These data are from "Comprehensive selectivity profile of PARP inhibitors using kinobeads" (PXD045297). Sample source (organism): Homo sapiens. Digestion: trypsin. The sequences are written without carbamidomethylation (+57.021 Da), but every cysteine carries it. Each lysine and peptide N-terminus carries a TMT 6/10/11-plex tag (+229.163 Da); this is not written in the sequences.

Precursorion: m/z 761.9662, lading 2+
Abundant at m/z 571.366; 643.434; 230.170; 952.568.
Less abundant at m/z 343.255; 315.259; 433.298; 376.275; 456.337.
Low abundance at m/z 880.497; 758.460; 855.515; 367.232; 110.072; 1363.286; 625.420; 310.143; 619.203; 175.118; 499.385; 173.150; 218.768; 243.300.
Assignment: LLDPPDPLGK
Probability correct: 99%
Not ruled out: -
Modifications: only the fixed ones
Elemental formula: C65[13C]8H121N13[15N]2O19
Calculated monoisotopic mass: 1521.9172 Da
Share of listed intensity explained: 92%
Species: Homo sapiens
Ions assigned:
m/z 571.37: b3
m/z 643.43: y4
m/z 230.17: tag ion
m/z 952.57: y7
m/z 343.26: b1
m/z 315.26: a1
m/z 433.30: y2
m/z 376.28: y1
m/z 456.34: b2
m/z 880.50: b6
m/z 758.46: y5
m/z 855.52: y6
m/z 625.42: y4-H2O
m/z 310.14: DPP internal